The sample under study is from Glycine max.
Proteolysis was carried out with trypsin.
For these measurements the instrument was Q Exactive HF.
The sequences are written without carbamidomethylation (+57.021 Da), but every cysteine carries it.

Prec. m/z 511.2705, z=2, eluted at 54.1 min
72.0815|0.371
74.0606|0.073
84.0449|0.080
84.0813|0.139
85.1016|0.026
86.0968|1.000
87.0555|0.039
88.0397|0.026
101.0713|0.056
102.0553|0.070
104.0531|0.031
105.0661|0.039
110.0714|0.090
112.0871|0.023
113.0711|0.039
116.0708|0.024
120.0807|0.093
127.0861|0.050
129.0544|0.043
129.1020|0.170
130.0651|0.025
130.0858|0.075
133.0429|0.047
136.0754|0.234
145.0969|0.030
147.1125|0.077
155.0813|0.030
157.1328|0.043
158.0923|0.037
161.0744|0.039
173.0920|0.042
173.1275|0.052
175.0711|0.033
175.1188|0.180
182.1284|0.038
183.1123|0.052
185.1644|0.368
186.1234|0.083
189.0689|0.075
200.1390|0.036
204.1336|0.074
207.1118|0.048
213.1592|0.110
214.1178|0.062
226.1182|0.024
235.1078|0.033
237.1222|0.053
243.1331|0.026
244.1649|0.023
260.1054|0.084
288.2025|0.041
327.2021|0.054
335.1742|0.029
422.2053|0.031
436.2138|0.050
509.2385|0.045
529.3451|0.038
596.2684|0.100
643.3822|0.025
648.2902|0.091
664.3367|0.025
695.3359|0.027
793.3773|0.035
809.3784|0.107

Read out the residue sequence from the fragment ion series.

From precursor m/z 511.2705 and charge 2+, the neutral mass comes to 1020.526 Da.

y series read C-terminus first; origin at water plus a proton (19.018):
y1 147.1125: +128.0947 = K
y2 204.1336: +57.0211 = G
y3 335.1742: +131.0406 = M
y4 422.2053: +87.0311 = S
y5 509.2385: +87.0332 = S
y6 596.2684: +87.0299 = S
y7 695.3359: +99.0675 = V
y8 809.3784: +114.0425 = N
From the final y ion to the whole peptide (MH+): 212.16 = possibly L/I + V

b-ion series, N-terminus onward, starting at 1.007 (a proton):
b2 213.1592: +212.1519 = possibly L/I + V
b3 327.2021: +114.0429 = N

These singly charged ions give only part of the sequence: <gap 212.1519>NVSSSMGK.

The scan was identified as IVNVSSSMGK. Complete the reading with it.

212.1519 Da is IV, whose residues add up to 212.152.
Peptide mass: 1020.527 Da (calculated).

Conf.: 0.99
Peak identities: 72.0815 (Imm-V); 84.0813 (Imm-K-NH3); 86.0968 (Imm-L/I); 87.0555 (Imm-N); 104.0531 (Imm-M); 129.1020 (y1-H2O); 130.0858 (y1-NH3); 147.1125 (y1); 161.0744 (internal MG-CO); 175.0711 (internal SS); 185.1644 (a2); 186.1234 (y2-H2O); 189.0689 (internal MG); 204.1336 (y2); 213.1592 (b2); 214.1178 (internal VN); 327.2021 (b3); 335.1742 (y3); 422.2053 (y4); 509.2385 (y5); 596.2684 (y6); 695.3359 (y7); 809.3784 (y8)